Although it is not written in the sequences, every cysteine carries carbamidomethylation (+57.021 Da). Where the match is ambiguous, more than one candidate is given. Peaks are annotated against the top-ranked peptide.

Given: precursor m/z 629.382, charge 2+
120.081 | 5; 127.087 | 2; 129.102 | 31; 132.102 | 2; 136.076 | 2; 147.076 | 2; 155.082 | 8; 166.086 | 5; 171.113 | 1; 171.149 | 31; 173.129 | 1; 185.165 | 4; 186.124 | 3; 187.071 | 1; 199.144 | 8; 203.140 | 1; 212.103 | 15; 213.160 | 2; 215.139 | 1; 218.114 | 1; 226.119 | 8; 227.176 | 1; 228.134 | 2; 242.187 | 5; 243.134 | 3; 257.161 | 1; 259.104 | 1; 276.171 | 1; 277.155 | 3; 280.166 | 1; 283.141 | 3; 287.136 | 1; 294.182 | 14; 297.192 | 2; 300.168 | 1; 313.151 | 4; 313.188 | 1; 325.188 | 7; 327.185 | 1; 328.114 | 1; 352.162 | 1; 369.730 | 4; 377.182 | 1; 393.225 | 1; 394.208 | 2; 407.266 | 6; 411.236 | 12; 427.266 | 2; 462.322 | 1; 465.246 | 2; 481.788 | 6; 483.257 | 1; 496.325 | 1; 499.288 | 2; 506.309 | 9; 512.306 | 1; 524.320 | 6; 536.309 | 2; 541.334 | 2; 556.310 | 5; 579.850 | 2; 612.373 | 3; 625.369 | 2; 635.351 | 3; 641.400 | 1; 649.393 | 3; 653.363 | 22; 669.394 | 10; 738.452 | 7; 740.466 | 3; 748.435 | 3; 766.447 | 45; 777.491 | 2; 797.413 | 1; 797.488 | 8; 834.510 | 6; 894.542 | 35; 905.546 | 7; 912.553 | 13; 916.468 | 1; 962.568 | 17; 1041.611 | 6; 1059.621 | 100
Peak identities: y1 (166.086), y2 (294.182), y3 (407.266), y4 (536.309), y5 (649.393), y6 (777.491), y7 (834.510), y8 (905.546), y9 (962.568), y9^2 (481.788), y10 (1059.621), y11^2 (579.850), b2 (199.144), y2-18 (276.171), y2-17 (277.155), y10-18 (1041.611), a2 (171.149), int PGA (226.119), int AGK (257.161), int PGAG (283.141), int VPGA (325.188), int PGAGK (411.236), int PGAGKL (524.320), imm(F) (120.081)
Interpretation: VVPGAGKLEIKF
Estimated confidence: near certain, 99%
Modified residues: none | Calculated monoisotopic mass: 1256.7493 Da | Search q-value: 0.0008 | Protein match: Isocitrate dehydrogenase [NADP] (idh-1, H9G2T4) | Protein positions: 169-180 | Taxon: Caenorhabditis elegans | Precursor neutral mass: 1256.749 Da | Residues the ladder does not order: none

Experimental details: Sample origin: Caenorhabditis elegans. Conditions of this sample: strain: syp-4::ha(ie29); gfp::cosa-1(meIs8); genotype: HA-tagged SYP-4, GFP-tagged COSA-1; material: meiotic nuclei from germline; time: young adult (48 hours after L1); medium: peptone-enriched nematode growth medium with E. coli OP50; treatment: bait: anti-HA antibody (SYP-4::HA); extract: anti-HA immunoprecipitation, in-gel digestion. Digested with chymotrypsin.